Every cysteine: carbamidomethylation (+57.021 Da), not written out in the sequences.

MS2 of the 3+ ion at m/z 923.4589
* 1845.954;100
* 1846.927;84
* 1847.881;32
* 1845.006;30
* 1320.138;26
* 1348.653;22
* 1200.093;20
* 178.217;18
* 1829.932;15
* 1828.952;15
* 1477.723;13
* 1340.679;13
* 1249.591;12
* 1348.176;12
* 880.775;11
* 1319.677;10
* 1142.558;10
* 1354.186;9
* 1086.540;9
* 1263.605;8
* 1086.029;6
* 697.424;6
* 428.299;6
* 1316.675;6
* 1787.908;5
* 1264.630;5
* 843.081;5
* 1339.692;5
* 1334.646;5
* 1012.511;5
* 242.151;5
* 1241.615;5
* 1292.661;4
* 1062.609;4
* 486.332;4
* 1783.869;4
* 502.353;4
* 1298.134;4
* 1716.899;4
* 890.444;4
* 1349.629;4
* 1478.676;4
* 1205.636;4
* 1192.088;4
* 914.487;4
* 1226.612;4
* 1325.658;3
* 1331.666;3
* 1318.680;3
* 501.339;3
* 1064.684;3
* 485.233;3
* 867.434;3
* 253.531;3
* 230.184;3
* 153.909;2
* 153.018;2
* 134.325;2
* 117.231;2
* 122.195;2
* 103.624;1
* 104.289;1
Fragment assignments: b3 at 242.15, z4 at 428.30, b5 at 485.23, z5+H at 486.33, y5 at 501.34, z8+H at 697.42, y24^3+ at 843.08, y25^3+ at 880.78, y20^2+ at 1012.51, y21^2+ at 1086.03, y21^2+ iso1 at 1086.54, y22^2+ at 1142.56, z23^2+ at 1192.09, y23^2+ at 1200.09, z13 at 1205.64, c11 at 1249.59, c25^2+ at 1263.61, z14 at 1292.66, c26^2+ at 1320.14, z26^2+ at 1348.18, c13 at 1477.72
Assignment: GALQDLM[Oxidation]NMLELDSSGHLDGPGGAILK
Posterior probability: 0.85
Competing matches: GALQDLMNM[Oxidation]LELDSSGHLDGPGGAILK (confidence 0.15)
Precursor error: +1.0 ppm | Explained intensity: 28% | Bonds covered: 14 of 26 | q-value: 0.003 | Stretches of unproven order: N8-E11, L12-D13, S15-G22, A24-I25

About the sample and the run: Recorded for this sample: run type: standard; material: synthetic tryptic peptide pool. Fragmentation by EThcD; spectra measured on Orbitrap Fusion ETD. The sample consists of synthetic peptides.